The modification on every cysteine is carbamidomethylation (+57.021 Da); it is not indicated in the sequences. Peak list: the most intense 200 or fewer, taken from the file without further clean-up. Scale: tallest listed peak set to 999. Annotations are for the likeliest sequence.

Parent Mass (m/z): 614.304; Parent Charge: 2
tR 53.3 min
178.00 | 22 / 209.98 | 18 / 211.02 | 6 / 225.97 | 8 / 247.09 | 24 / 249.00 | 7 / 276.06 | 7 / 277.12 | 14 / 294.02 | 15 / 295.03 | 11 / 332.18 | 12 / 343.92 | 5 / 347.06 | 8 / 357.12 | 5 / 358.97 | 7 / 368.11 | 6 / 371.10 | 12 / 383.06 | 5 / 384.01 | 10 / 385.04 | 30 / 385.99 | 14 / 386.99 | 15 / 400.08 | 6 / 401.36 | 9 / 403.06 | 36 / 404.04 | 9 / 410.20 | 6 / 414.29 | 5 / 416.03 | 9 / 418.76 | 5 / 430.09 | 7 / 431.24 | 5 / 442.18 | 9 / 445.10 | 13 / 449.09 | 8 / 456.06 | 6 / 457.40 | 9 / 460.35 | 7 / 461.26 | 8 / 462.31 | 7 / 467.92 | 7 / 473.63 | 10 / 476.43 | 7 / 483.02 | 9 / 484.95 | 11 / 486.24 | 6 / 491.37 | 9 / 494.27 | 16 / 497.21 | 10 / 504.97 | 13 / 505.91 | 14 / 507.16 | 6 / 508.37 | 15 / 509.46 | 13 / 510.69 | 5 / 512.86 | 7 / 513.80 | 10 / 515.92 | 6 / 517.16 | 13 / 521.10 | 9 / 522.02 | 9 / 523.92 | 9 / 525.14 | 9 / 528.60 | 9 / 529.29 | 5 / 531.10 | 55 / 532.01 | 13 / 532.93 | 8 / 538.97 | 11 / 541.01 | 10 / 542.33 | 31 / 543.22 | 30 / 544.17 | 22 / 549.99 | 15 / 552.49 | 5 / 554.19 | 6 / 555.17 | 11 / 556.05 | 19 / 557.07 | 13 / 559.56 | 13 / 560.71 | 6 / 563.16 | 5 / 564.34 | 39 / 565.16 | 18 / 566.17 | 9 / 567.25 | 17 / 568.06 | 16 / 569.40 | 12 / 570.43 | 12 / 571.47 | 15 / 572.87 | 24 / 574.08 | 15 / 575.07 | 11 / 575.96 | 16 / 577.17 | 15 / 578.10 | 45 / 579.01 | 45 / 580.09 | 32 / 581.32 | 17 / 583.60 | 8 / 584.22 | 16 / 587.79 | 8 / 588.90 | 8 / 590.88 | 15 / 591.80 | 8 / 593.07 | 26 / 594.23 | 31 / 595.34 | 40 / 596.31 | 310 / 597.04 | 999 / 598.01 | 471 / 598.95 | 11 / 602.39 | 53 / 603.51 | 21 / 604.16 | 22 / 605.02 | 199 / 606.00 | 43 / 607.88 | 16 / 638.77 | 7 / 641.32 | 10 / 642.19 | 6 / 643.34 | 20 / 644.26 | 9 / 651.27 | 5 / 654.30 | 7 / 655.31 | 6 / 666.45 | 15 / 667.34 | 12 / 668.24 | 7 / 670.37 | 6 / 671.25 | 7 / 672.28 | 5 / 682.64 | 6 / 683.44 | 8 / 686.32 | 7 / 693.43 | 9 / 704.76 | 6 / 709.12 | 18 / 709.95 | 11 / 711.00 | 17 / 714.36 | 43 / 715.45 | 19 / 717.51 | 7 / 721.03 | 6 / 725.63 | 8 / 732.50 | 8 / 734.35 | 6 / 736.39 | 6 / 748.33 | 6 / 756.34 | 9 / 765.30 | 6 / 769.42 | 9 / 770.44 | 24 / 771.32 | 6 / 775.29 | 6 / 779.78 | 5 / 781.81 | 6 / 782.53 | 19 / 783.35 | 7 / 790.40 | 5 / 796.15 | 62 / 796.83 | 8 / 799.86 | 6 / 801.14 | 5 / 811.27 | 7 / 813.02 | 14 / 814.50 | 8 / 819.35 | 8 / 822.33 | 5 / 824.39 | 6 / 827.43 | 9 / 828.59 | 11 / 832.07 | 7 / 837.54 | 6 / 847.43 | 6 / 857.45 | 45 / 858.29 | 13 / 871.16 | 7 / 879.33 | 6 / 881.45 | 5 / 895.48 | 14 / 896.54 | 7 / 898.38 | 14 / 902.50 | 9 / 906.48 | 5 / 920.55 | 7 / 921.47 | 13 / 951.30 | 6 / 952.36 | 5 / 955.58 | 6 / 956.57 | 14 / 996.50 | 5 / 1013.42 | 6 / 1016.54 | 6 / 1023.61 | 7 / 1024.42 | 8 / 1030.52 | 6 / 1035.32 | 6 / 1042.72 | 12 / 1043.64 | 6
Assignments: y6 at 770.44, y7 +S at 857.45, y10^2+ +AEV at 579.01, precursor-H2O^2+ at 605.02, y6 isotope at 771.32, y7 isotope at 858.29
Interpretation: AAEVSEFFATR
Conf.: 90%
PTMs: none | Matched intensity: 8% | Bond coverage: 3 of 10 | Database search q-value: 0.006 | Observed mass: 1226.593 Da | Order not fixed by the main ion series: A2-V4, E6-R11

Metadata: Cleaved with trypsin. How were the ions fragmented? By CID. Fragment m/z values are accurate only to about 0.5.